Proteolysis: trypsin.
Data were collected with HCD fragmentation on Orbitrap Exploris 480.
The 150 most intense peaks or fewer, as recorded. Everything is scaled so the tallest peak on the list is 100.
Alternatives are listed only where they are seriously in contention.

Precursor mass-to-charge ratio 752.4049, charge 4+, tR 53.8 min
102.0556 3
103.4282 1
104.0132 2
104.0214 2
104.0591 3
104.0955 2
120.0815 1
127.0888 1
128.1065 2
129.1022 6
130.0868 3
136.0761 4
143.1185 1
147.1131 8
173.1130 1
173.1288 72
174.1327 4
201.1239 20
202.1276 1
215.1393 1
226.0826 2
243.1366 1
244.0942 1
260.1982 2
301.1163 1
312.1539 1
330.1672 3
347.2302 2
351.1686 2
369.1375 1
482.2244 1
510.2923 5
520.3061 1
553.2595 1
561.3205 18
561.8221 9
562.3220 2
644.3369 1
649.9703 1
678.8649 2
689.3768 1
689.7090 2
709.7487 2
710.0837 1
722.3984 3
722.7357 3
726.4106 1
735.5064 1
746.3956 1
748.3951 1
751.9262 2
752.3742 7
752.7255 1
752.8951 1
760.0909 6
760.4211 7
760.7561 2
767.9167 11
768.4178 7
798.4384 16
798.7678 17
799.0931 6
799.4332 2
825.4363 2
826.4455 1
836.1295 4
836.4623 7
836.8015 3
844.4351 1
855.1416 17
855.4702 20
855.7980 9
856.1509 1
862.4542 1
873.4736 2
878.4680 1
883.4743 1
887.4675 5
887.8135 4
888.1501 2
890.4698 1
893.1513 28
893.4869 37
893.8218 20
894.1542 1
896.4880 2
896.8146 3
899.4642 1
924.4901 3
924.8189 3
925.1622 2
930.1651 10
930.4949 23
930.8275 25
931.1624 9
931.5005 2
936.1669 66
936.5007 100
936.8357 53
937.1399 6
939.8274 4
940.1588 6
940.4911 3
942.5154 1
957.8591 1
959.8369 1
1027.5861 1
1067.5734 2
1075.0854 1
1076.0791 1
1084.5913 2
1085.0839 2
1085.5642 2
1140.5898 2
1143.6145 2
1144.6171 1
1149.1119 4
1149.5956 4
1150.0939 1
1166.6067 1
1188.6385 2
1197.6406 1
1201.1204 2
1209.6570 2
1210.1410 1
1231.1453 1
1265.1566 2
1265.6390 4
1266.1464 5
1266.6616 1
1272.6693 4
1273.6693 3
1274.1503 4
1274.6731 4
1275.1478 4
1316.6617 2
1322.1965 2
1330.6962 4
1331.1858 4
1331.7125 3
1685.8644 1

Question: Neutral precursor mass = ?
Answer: 3005.590 Da, found by subtracting 1.00728 from the m/z and multiplying the difference by 4.

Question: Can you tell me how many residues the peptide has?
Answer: 26 residues.

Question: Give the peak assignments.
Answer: 147.1131 is y1; 260.1982 is y2; 347.2302 is y3; 510.2923 is y4; 561.3205 is y9 2+; 767.9167 is y13 2+; 825.4363 is y14 2+; 689.3768 is y17 3+; 722.3984 is y18 3+; 760.0909 is y19 3+; 798.4384 is y20 3+; 836.1295 is y21 3+; 855.1416 is y22 3+; 893.1513 is y23 3+; 936.1669 is y24 3+; 201.1239 is b2; 330.1672 is b3; 1330.6962 is b23 2+; 887.4675 is b23 3+; 129.1022 is y1-H2O; 130.0868 is y1-NH3; 1188.6385 is y20-NH3 2+; 312.1539 is b3-H2O; 173.1288 is a2; 215.1393 is IE-CO internal; 226.0826 is EN-H2O internal; 243.1366 is IE internal; 244.0942 is EN internal; 301.1163 is ENG internal; 102.0556 is imm. E; 120.0815 is imm. F; 136.0761 is imm. Y; 174.1327 is a2 M+1; 202.1276 is b2 M+1; 561.8221 is y9 2+ M+1; 562.3220 is y9 2+ M+2; 689.7090 is y17 3+ M+1; 722.7357 is y18 3+ M+1; 760.4211 is y19 3+ M+1; 760.7561 is y19 3+ M+2; 768.4178 is y13 2+ M+1; 798.7678 is y20 3+ M+1; 836.4623 is y21 3+ M+1; 836.8015 is y21 3+ M+2; 855.4702 is y22 3+ M+1; 855.7980 is y22 3+ M+2; 893.4869 is y23 3+ M+1; 893.8218 is y23 3+ M+2; 894.1542 is y23 3+ M+3; 936.5007 is y24 3+ M+1; 936.8357 is y24 3+ M+2

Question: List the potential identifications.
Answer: SIENGIDIVRIFDALNDIRNVEYSIK, confident, 99%